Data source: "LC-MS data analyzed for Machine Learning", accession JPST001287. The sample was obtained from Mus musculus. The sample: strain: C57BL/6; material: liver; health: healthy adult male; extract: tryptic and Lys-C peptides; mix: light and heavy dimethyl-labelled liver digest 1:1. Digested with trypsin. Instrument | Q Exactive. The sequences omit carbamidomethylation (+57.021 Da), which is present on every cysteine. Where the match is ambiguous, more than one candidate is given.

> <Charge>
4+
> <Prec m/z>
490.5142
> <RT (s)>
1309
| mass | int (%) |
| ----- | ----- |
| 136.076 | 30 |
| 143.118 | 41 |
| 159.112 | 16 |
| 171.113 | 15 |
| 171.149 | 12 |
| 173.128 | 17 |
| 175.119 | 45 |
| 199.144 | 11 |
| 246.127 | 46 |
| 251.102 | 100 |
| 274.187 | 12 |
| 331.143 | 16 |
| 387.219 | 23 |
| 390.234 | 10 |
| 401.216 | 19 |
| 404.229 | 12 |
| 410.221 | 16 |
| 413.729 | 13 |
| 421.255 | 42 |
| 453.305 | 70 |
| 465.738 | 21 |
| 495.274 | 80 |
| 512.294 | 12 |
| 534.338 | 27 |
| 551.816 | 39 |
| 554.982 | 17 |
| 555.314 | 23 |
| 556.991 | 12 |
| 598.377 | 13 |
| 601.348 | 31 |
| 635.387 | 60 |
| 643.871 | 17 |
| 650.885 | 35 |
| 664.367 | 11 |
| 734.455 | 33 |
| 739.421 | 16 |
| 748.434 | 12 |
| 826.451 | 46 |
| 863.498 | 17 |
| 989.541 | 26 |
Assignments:
175.119 y1 +R
274.187 y2 +V
421.255 y3 +F
534.338 y4 +I
635.387 y5 +T
734.455 y6 +V
863.498 y7 +E
748.434 y12²⁺
404.229 y3-NH3
251.102 a2
136.076 Imm-Y
Proposed sequence: DYQGPLK[+28.0313]EHEVTIFVR
Confidence: 0.80
Also possible: other 0.20
Precursor neutral mass: 1958.028 Da